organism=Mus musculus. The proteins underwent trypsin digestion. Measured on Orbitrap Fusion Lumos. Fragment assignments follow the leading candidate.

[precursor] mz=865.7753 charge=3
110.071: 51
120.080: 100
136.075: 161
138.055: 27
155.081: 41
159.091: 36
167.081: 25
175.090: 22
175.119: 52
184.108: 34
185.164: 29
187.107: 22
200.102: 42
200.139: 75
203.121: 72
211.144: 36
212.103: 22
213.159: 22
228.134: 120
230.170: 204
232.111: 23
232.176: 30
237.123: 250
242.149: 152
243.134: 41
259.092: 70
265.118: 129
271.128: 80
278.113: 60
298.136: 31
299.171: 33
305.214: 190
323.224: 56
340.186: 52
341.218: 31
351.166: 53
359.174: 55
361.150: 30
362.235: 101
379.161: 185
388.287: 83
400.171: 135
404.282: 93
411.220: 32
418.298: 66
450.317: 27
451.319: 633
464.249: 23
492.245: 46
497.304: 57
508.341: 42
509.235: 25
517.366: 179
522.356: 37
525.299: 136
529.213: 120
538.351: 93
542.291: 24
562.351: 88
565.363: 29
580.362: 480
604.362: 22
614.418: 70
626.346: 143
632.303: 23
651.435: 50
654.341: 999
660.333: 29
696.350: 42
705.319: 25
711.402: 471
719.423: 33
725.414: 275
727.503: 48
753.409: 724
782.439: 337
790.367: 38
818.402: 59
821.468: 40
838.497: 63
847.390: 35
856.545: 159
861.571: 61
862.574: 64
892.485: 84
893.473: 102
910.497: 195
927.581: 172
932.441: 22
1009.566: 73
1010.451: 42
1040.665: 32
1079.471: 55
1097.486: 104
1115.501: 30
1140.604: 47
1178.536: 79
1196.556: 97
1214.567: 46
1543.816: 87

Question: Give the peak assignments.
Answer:
y(1)	451.319
y(2)	580.362
y(3)	711.402
y(4)	782.439
y(5)	910.497
y(6)	1009.566
y(7)	1140.604
b(2)	265.118
b(3)	379.161
b(4)	492.245
b(11)	1115.501
b(12)	1214.567
y(2)-H2O	562.351
y(5)-H2O	892.485
y(5)-NH3	893.473
b(3)-H2O	361.150
b(6)-H2O	632.303
b(8)-H2O	790.367
b(9)-H2O	847.390
b(10)-H2O	1010.451
b(11)-H2O	1097.486
b(12)-H2O	1196.556
a(2)	237.123
a(3)	351.166
a(4)	464.249
VQA internal	299.171
VLQ internal	341.218
QMV internal	359.174
imm Y	136.075
intact tag	305.214

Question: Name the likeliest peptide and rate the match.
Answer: TYNLGTGTGYSVLQMVQAMEK(+304.21) [almost certain, 99%]